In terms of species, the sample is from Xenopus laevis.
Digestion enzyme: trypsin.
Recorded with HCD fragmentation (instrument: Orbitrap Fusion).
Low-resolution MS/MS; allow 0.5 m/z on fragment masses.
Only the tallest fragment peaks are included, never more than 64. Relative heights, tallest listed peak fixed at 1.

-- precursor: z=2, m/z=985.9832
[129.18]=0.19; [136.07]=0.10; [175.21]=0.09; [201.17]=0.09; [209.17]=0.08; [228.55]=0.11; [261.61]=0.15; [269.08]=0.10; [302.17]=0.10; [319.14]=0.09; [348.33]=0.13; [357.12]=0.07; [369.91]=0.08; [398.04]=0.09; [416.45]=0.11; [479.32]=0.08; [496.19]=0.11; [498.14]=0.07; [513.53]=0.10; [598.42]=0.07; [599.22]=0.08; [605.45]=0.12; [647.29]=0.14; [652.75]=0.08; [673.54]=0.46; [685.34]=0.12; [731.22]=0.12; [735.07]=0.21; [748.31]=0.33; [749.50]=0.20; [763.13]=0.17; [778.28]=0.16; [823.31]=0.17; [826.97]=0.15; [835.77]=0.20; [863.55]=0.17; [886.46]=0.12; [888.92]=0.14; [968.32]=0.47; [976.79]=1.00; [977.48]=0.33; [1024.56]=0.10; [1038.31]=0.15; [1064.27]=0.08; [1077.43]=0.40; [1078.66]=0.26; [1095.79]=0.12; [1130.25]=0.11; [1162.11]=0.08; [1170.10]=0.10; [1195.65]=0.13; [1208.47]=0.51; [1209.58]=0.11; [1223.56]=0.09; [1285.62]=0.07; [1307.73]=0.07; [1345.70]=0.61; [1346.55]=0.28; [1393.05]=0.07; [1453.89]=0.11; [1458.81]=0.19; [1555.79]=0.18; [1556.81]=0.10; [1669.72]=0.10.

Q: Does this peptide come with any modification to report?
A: No, there is none to report.

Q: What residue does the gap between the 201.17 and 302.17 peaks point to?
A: The observed gap, 101.00, agrees with the residue mass of threonine (T), 101.05.

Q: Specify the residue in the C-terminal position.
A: Arginine, R.

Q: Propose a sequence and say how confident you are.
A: EATNPIHMTLDTSLQGSR, confident

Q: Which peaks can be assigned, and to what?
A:
175.21: y1
201.17: b2
302.17: b3
319.14: y3
398.04: b4-H2O
496.19: b5-NH3
498.14: b9++
598.42: a6
647.29: y6
673.54: y12++
748.31: y7
749.50: y7 isotope
763.13: b7 or b14++
778.28: y14++
835.77: y15++
863.55: y8
976.79: parent-H2O++
1077.43: y10
1208.47: y11
1209.58: y11 isotope
1223.56: b11
1307.73: b12-NH3
1345.70: y12
1346.55: y12 isotope
1458.81: y13
1555.79: y14
1556.81: y14 isotope
1669.72: y15

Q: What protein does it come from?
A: Eukaryotic translation initiation factor 3 subunit F (EIF3F, A0A248RGK4), residues 121 to 138; the same sequence is also encoded elsewhere (other genes: 3).

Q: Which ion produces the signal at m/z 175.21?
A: The peak at m/z 175.21 comes from y1, that is, the last residue (R), charge 1+.

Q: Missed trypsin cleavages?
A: No.